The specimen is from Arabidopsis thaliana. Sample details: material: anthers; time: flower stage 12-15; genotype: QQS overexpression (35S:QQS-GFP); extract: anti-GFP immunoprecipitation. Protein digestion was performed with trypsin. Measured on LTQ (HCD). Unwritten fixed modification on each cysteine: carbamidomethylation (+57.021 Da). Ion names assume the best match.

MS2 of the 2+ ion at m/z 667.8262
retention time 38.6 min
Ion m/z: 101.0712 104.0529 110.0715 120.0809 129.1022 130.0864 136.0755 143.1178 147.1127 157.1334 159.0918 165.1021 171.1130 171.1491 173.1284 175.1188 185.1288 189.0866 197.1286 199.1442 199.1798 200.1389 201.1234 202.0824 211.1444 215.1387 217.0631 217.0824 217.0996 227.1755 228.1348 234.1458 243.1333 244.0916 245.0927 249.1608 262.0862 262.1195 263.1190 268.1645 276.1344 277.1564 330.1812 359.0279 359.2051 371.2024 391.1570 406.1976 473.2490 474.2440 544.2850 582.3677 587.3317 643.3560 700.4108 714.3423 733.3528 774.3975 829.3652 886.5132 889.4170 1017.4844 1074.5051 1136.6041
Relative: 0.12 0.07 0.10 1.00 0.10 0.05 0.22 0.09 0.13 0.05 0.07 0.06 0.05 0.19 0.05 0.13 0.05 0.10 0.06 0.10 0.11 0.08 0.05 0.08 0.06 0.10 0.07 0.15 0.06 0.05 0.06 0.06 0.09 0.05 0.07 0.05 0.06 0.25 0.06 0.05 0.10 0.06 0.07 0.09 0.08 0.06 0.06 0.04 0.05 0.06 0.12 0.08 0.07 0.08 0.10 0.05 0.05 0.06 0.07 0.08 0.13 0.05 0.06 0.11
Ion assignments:
- imm Q, 101.07
- imm M, 104.05
- imm F, 120.08
- a2+, 143.12
- b2+, 171.11
- y1+, 175.12
- y3+, 359.21
- y4+, 473.25
- y5+, 544.29
- y6+, 643.36
- y7+, 774.40
- y8+, 889.42
- y9+, 1017.48
Best hit: GIFQDMVANPSR
P(correct): 90%
Other possibilities: none
Mods: none
Intensity explained: 33%
Bond coverage: 9 of 11
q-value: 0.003
Measured neutral mass: 1333.638 Da
Specificity: one end was not made by the enzyme